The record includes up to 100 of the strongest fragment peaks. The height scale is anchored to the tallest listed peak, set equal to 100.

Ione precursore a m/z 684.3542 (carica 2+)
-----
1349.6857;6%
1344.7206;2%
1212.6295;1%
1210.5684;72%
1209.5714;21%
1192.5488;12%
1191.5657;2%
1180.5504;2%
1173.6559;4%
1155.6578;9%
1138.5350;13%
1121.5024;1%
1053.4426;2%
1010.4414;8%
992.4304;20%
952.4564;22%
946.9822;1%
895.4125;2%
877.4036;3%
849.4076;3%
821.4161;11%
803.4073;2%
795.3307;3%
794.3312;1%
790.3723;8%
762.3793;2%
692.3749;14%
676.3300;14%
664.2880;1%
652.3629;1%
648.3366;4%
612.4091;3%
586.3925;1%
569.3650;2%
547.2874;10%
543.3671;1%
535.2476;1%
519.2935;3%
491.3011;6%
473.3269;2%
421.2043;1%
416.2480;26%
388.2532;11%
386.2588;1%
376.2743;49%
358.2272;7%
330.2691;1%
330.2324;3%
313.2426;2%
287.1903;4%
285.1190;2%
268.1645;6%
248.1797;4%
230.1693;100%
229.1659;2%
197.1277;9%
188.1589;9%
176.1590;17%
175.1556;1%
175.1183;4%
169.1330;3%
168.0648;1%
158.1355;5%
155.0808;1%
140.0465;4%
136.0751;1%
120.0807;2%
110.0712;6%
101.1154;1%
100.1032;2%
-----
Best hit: (tmt)-WMENSDK(tmt)
Chance of being right: 0.99
Other possibilities: none close
Mods: a TMT 6/10/11-plex tag on the N-terminus and a TMT 6/10/11-plex tag on K7
Molecular formula: C54[13C]8H96N12[15N]2O18S
Precursor error: -1.3 ppm
From protein: legumain (NEMVEDRAFT_v1g233595, A7STU6)
Residues: 249-255
Organism: Nematostella vectensis
Measured neutral mass: 1366.694 Da
Order not fixed by the main ion series: none
Annotated peaks: 376.2743 = y1 | 491.3011 = y2 | 692.3749 = y4 | 821.4161 = y5 | 952.4564 = y6 | 416.2480 = b1 | 547.2874 = b2 | 676.3300 = b3 | 790.3723 = b4 | 877.4036 = b5 | 992.4304 = b6 | 803.4073 = y5-H2O | 388.2532 = a1 | 519.2935 = a2 | 648.3366 = a3 | 762.3793 = a4 | 849.4076 = a5 | 230.1693 = whole tag

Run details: The sample is from Nematostella vectensis. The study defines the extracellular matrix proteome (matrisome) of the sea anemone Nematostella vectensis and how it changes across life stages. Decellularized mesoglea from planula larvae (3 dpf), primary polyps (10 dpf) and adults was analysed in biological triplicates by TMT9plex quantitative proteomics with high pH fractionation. Conditions of this sample: material: decellularized mesoglea (extracellular matrix). The protease used was trypsin. Data acquired on Q Exactive.